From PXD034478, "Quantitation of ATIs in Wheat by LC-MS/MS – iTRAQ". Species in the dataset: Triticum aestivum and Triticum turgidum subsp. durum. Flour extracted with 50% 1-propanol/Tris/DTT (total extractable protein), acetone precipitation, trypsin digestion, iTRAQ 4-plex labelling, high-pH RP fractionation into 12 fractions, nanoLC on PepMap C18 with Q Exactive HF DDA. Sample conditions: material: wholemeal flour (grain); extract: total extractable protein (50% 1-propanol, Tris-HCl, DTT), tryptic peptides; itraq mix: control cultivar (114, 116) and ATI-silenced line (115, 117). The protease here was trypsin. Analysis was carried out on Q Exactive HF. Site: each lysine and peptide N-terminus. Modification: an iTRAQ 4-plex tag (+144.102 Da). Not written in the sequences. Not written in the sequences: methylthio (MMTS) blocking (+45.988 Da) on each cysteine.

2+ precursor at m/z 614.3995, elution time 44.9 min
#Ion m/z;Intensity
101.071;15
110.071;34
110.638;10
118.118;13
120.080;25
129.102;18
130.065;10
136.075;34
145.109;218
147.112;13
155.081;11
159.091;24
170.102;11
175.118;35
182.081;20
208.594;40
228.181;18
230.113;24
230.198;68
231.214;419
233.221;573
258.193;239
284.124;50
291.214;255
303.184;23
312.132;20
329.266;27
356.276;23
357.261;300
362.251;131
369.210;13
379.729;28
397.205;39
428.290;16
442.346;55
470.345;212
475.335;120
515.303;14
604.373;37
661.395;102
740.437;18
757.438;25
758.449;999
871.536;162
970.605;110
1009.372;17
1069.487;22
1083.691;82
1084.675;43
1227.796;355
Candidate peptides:
#1 LVLPGELAK (0.99)
Mods: only the fixed ones
Molecular formula: C52[13C]6H102N12[15N]2O14
Share of listed intensity explained: 68%
Backbone bonds with an ion: 8 of 8
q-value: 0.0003
Order taken from the database: none
Marked peaks: 145.109 -> whole tag; 155.081 -> internal PG; 230.198 -> a1; 258.193 -> b1; 284.124 -> internal PGE; 291.214 -> y1; 329.266 -> a2; 357.261 -> b2; 362.251 -> y2; 379.729 -> y6²⁺; 397.205 -> internal LPGE; 442.346 -> a3; 470.345 -> b3; 475.335 -> y3; 604.373 -> y4; 661.395 -> y5; 740.437 -> y6-H2O; 758.449 -> y6; 871.536 -> y7; 970.605 -> y8; 1227.796 -> precursor